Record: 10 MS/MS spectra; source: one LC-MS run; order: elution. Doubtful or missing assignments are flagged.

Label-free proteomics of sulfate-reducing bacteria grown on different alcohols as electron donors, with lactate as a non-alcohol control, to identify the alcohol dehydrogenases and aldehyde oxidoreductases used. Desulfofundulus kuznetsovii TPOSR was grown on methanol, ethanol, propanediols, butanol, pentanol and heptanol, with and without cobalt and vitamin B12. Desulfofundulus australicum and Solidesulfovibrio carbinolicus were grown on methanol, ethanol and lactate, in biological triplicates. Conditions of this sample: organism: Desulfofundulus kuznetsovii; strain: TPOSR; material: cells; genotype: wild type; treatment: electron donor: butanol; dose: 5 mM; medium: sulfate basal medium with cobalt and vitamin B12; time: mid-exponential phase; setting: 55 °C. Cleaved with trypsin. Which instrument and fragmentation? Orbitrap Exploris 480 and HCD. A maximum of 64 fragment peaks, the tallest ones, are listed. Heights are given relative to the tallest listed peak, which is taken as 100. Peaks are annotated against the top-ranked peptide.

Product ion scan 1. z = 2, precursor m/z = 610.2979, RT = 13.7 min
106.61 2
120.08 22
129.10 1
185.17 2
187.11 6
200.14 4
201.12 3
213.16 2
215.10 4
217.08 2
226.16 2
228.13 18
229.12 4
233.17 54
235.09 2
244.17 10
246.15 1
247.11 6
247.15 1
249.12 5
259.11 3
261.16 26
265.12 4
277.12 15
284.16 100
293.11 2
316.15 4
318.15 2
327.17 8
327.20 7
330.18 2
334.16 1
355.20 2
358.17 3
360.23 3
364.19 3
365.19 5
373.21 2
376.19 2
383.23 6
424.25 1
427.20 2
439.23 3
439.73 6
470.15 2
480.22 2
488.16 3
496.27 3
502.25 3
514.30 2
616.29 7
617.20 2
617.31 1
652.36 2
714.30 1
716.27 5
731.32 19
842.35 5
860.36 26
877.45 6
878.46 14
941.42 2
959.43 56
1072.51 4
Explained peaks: 959.43 -> y(8)+, 233.17 -> a(2)+, 860.36 -> y(7)+, 261.16 -> b(2)+, 120.08 -> F immonium, 731.32 -> y(6)+, 244.17 -> y(2)+, 616.29 -> y(5)+, 842.35 -> y(7)-H2O+, 1072.51 -> y(9)+, 360.23 -> b(3)+, 488.16 -> internal EN[Deamidated]NE, 502.25 -> y(4)+, 185.17 -> internal IV-CO, 941.42 -> y(8)-H2O+, 213.16 -> internal IV, 355.20 -> y(3)-H2O+, 226.16 -> y(2)-H2O+, 373.21 -> y(3)+, 480.22 -> y(8)++, 714.30 -> y(6)-NH3+, 129.10 -> y(1)-H2O+
Top hit: FIVEN[Deamidated]NEEPK (very likely, 95%)
Intensity explained: 48%

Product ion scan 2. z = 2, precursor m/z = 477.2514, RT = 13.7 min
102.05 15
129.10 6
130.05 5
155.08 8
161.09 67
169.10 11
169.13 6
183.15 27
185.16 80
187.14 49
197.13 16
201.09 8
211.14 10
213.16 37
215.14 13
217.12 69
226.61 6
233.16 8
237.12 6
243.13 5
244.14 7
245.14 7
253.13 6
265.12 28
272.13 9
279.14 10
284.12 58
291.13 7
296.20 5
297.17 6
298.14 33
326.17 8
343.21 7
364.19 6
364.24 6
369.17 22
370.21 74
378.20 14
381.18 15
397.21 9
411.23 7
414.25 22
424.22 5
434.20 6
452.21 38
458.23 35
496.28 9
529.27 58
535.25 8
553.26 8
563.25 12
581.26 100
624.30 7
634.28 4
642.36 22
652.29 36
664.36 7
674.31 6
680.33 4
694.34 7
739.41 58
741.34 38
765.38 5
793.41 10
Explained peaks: 581.26 -> internal PGEPAE, 185.16 -> a(2)+, 161.09 -> y(2)+, 284.12 -> internal PGE, 741.34 -> y(8)+, 452.21 -> internal PGEPA, 213.16 -> b(2)+, 458.23 -> y(5)+, 298.14 -> internal EPA, 369.17 -> internal PAEA, 381.18 -> internal PGEP, 102.05 -> E immonium, 793.41 -> b(8)+, 496.28 -> b(5)+, 272.13 -> y(3)-H2O+, 664.36 -> b(7)+
Top hit: IVPGEPAEAA (toss-up, 50%) or none of these (toss-up, 50%)

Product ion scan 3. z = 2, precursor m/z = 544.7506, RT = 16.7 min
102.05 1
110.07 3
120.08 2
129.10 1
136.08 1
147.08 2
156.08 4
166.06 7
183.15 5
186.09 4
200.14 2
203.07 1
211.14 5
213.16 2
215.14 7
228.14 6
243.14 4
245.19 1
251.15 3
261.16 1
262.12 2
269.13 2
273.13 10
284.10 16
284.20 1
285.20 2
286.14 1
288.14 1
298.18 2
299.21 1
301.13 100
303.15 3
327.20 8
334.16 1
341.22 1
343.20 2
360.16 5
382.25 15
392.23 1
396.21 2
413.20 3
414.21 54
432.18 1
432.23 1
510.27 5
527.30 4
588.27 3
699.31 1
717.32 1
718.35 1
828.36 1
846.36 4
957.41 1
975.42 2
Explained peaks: 215.14 -> a(2)+, 243.14 -> b(2)+, 846.36 -> y(7)+, 156.08 -> y(1)+, 303.15 -> y(2)+, 588.27 -> y(5)+, 110.07 -> H immonium, 120.08 -> F immonium, 975.42 -> y(8)+, 828.36 -> y(7)-H2O+, 717.32 -> y(6)+, 102.05 -> E immonium, 957.41 -> y(8)-H2O+, 699.31 -> y(6)-H2O+, 432.18 -> y(3)+
Top hit: LEEEGVEFH (very likely, 90%)
Intensity explained: 12% | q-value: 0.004

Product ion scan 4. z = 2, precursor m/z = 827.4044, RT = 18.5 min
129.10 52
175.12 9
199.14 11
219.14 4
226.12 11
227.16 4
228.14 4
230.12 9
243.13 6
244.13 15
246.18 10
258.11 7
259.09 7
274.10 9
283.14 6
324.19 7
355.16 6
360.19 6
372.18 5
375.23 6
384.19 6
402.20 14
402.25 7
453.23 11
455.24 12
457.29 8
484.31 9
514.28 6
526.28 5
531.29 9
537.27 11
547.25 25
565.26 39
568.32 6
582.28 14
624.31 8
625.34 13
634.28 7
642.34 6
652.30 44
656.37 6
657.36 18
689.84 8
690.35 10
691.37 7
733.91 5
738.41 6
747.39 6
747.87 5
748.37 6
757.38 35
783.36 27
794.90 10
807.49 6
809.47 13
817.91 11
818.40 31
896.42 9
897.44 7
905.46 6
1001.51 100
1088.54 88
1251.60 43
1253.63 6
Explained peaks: 1001.51 -> y(8)+, 1088.54 -> y(9)+, 652.30 -> b(6)+, 1251.60 -> y(10)+, 565.26 -> b(5)+, 757.38 -> y(6)+, 818.40 -> precursor-NH3++, 547.25 -> b(5)-H2O+, 244.13 -> internal DK, 402.20 -> b(4)+, 817.91 -> precursor-H2O++, 690.35 -> y(11)++, 274.10 -> b(3)+, 896.42 -> b(8)+, 175.12 -> y(1)+, 531.29 -> y(4)+, 259.09 -> internal EE, 634.28 -> b(6)-H2O+, 384.19 -> b(4)-H2O+, 243.13 -> internal EI, 748.37 -> y(12)++ isotope, 747.87 -> y(12)++
Top hit: TGDKYSPFPEEINR via the M+1 peak (near certain, 99%)
Intensity explained: 57% | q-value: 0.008

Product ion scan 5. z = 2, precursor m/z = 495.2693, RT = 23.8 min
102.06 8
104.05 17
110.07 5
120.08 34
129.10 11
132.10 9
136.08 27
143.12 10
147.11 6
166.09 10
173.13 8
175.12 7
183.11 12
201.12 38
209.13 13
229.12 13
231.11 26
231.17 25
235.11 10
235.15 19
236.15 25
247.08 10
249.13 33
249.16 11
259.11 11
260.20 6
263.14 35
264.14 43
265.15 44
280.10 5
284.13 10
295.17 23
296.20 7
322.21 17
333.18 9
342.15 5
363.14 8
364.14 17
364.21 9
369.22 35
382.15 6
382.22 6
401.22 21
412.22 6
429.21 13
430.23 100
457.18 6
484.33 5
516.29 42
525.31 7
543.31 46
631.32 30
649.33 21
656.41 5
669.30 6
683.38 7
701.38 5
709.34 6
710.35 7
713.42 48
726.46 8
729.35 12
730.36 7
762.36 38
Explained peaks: 430.23 -> y(4)+, 713.42 -> y(7)+, 543.31 -> y(5)+, 120.08 -> F immonium, 249.13 -> a(2)+, 429.21 -> b(4)-H2O+, 259.11 -> b(2)-H2O+, 129.10 -> y(1)-H2O+, 284.13 -> internal PGE, 333.18 -> y(3)+, 102.06 -> a(1)+, 525.31 -> y(5)-H2O+, 412.22 -> y(4)-H2O+, 147.11 -> y(1)+, 656.41 -> y(6)+
Top hit: EFGLLPGEK (near certain, 99%)
Intensity explained: 31% | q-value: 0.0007

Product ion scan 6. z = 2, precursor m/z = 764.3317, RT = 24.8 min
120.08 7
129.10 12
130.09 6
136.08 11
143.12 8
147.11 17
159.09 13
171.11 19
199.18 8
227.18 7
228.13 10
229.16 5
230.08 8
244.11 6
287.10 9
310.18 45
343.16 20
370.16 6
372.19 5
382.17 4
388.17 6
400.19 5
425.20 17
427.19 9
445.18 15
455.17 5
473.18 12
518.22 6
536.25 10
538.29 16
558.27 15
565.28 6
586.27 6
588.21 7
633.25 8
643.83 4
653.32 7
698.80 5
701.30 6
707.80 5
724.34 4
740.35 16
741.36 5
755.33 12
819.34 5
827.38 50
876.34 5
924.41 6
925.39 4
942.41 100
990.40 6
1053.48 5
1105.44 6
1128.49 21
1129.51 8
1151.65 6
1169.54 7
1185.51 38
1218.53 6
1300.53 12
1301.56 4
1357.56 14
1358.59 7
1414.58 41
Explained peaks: 942.41 -> y(8)+, 827.38 -> y(7)+, 310.18 -> y(2)+, 1414.58 -> y(13)+, 1185.51 -> y(10)+, 1128.49 -> y(9)+, 343.16 -> b(4)+, 171.11 -> b(2)+, 425.20 -> y(3)+, 147.11 -> y(1)+, 740.35 -> y(6)+, 538.29 -> y(4)+, 558.27 -> a(6)+, 1357.56 -> y(12)+, 159.09 -> W immonium, 755.33 -> precursor-H2O++, 1300.53 -> y(11)+, 129.10 -> y(1)-H2O+, 136.08 -> Y immonium, 228.13 -> b(3)+, 287.10 -> internal GGDG, 230.08 -> internal GGD, 143.12 -> a(2)+, 653.32 -> y(5)+, 244.11 -> internal GW, 990.40 -> b(10)+, 586.27 -> b(6)+, 924.41 -> y(8)-H2O+, 701.30 -> b(7)+, 130.09 -> y(1)-NH3+, 400.19 -> b(5)+, 698.80 -> y(13)-H2O++, 707.80 -> y(13)++, 372.19 -> a(5)+, 382.17 -> b(5)-H2O+, 925.39 -> y(8)-NH3+
Top hit: IGGDGWDSSDLDYK (near certain, 99%)
Intensity explained: 76% | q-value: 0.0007

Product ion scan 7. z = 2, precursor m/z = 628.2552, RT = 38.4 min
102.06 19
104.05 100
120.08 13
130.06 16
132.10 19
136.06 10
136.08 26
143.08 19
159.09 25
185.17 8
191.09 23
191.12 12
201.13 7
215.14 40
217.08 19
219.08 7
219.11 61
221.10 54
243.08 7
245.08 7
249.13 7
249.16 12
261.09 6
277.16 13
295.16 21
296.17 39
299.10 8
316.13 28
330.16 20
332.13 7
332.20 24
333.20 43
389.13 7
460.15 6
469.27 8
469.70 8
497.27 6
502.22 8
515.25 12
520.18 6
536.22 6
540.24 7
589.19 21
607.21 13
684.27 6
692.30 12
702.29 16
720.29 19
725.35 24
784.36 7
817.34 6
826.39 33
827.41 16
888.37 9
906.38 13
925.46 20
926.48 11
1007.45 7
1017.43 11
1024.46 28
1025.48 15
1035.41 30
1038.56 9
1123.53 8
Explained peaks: 104.05 -> M immonium, 221.10 -> y(2)+, 1035.41 -> b(9)+, 159.09 -> W immonium, 191.09 -> a(2)+, 589.19 -> b(6)-H2O+, 720.29 -> b(7)+, 102.06 -> E immonium, 702.29 -> b(7)-H2O+, 906.38 -> b(8)+, 607.21 -> b(6)+, 692.30 -> a(7)+, 1017.43 -> b(9)-H2O+, 888.37 -> b(8)-H2O+, 219.08 -> b(2)+, 389.13 -> internal GSDE, 332.13 -> y(3)-H2O+, 536.22 -> y(4)+, 460.15 -> b(5)-H2O+
Top hit: SMGSDEIWEMA (likely, 70%) or none of these (long shot, 30%)

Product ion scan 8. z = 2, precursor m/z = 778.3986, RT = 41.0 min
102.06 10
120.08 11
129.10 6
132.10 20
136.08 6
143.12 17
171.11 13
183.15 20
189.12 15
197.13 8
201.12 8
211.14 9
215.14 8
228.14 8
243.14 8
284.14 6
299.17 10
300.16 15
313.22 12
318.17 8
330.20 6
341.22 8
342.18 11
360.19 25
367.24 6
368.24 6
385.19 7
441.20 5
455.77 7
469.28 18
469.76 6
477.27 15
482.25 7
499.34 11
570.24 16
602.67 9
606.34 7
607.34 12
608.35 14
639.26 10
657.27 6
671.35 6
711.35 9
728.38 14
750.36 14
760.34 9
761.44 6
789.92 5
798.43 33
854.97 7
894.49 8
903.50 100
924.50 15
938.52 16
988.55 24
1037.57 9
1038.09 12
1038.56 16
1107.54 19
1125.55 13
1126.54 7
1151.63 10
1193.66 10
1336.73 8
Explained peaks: 132.10 -> y(1)+, 1107.54 -> b(11)-H2O+, 469.28 -> b(5)+, 143.12 -> a(2)+, 189.12 -> y(2)+, 300.16 -> y(3)-H2O+, 1125.55 -> b(11)+, 171.11 -> b(2)+, 313.22 -> a(4)+, 102.06 -> E immonium, 228.14 -> b(3)+, 318.17 -> y(3)+, 341.22 -> b(4)+
Top hit: AVGIQPDDLESIEGL (near certain, 99%)
Intensity explained: 22% | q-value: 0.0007

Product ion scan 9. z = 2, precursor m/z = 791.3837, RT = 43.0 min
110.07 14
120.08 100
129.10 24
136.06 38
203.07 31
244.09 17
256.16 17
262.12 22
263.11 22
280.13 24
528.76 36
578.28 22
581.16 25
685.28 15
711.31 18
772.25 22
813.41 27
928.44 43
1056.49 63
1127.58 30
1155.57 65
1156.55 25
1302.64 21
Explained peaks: 120.08 -> F immonium, 1155.57 -> b(10)+, 1056.49 -> b(9)+, 928.44 -> b(8)+, 528.76 -> b(9)++, 1127.58 -> a(10)+, 813.41 -> b(7)+, 280.13 -> y(2)+, 578.28 -> b(10)++, 263.11 -> y(2)-NH3+, 262.12 -> y(2)-H2O+, 1302.64 -> b(11)+, 244.09 -> internal DQ
Top hit: DVRAEELDQVFNF (very likely, 90%)
Intensity explained: 68% | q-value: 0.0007

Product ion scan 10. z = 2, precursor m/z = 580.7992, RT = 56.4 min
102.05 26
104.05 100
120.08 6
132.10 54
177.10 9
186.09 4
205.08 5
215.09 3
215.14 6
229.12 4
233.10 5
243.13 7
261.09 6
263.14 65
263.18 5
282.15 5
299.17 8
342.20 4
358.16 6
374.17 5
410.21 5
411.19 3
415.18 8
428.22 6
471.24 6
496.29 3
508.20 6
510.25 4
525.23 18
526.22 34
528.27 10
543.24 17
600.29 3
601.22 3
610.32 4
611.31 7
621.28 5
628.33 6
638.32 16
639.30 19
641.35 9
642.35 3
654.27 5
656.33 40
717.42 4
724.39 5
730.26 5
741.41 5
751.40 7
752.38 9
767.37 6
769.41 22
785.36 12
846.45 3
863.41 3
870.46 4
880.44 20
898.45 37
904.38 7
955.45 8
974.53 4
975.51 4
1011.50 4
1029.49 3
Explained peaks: 104.05 -> M immonium, 263.14 -> y(2)+, 132.10 -> y(1)+, 656.33 -> b(6)+, 898.45 -> b(8)+, 526.22 -> b(5)-NH3+, 102.05 -> E immonium, 769.41 -> b(7)+, 880.44 -> b(8)-H2O+, 639.30 -> b(6)-NH3+, 525.23 -> b(5)-H2O+, 543.24 -> b(5)+, 638.32 -> b(6)-H2O+, 752.38 -> b(7)-NH3+, 299.17 -> b(3)+, 415.18 -> internal GLED, 243.13 -> internal LE, 751.40 -> b(7)-H2O+, 628.33 -> a(6)+, 261.09 -> internal EM, 215.14 -> internal LE-CO, 471.24 -> internal LEDL, 358.16 -> internal LED, 428.22 -> b(4)+, 282.15 -> b(3)-NH3+, 374.17 -> y(3)-H2O+, 233.10 -> internal EM-CO, 410.21 -> b(4)-H2O+, 741.41 -> a(7)+, 975.51 -> y(8)+, 342.20 -> internal DLL, 186.09 -> b(2)+, 870.46 -> a(8)+, 229.12 -> internal DL, 411.19 -> b(4)-NH3+, 1029.49 -> b(9)+
Top hit: QGLEDLLEMI (very likely, 95%)
Intensity explained: 80% | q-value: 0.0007